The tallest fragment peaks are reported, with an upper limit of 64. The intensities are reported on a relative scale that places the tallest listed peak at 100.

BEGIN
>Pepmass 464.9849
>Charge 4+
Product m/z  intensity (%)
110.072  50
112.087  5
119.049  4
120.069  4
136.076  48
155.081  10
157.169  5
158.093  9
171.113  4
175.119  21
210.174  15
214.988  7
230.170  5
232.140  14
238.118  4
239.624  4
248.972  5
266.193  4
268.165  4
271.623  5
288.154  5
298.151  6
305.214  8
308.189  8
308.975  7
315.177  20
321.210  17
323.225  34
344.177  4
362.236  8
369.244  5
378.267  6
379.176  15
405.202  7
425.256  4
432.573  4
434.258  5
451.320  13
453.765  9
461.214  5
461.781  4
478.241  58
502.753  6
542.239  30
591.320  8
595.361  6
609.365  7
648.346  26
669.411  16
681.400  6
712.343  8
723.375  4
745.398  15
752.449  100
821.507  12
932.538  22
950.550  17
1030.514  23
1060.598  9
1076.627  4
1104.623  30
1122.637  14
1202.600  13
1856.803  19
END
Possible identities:
1) [+304.2071]-RAHT[+79.9663]PTPGIYM[+15.9949]GR	90%
2) [+304.2071]-RAHTPT[+79.9663]PGIYM[+15.9949]GR	5%
Calculated mass: 1855.9089 Da
Mass error: +0.9 ppm
Explained intensity: 65%
Stretches of unproven order: R1-H3, T4-T6
Peak identities, assuming the first: 175.119 -> y1, 232.140 -> y2, 379.176 -> y3, 542.239 -> y4, 271.623 -> y4(2+), 712.343 -> y6, 405.202 -> y7(2+), 669.411 -> b3, 1202.600 -> b8, 158.093 -> y1-NH3, 315.177 -> y3-CH4SO, 478.241 -> y4-CH4SO, 239.624 -> y4-CH4SO(2+), 648.346 -> y6-CH4SO, 745.398 -> y7-CH4SO, 752.449 -> b4-H3PO4, 425.256 -> b5-H3PO4(2+), 950.550 -> b6-H3PO4, 1030.514 -> b6-H2O, 1104.623 -> b8-H3PO4, 155.081 -> int PG, 171.113 -> int GI, 268.165 -> int PGI, 110.072 -> H immonium, 112.087 -> R-NH3 immonium, 136.076 -> Y immonium, 305.214 -> whole tag

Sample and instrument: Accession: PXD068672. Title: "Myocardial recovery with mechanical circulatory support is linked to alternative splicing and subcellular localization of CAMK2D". Derived from Homo sapiens. The study looks for molecular signatures of myocardial recovery after left ventricular assist device (LVAD) support in heart failure. Paired pre- and post-LVAD left ventricular samples from responders and non-responders, plus non-failing control hearts, were profiled by TMTpro quantitative proteomics and phosphoproteomics. Recorded for this sample: material: left ventricular myocardium. Protease used: trypsin. Mass spectrometer used: Q Exactive HF-X. Processing: isotope clusters collapsed and converted to charge 1; other peaks left as measured.